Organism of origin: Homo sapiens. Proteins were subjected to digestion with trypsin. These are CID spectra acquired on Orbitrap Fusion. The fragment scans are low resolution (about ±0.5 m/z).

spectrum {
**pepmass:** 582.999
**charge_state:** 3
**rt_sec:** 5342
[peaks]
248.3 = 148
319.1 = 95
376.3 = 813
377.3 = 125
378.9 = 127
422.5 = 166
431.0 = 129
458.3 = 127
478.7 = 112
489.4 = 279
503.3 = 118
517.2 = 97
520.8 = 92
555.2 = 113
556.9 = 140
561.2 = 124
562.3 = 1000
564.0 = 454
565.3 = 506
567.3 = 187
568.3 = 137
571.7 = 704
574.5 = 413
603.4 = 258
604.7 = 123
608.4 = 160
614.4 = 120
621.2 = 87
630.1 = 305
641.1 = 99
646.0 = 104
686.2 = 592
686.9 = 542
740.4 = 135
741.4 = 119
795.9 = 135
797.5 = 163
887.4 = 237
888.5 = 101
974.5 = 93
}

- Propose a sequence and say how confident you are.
  [TMT6plex]-FYEAFSK[Acetyl]NLK[TMT6plex]
Certainty: confident

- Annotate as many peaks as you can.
  m/z 376.3: y1
m/z 431.0: y5 2+
m/z 478.7: b6-H2O 2+
m/z 489.4: y2
m/z 564.0: b7-H2O 2+
m/z 603.4: y3
m/z 604.7: y8 2+
m/z 630.1: b8 2+
m/z 686.2: y9 2+ or b9 2+
m/z 740.4: b4
m/z 887.4: b5
m/z 888.5: b5 M+1
m/z 974.5: b6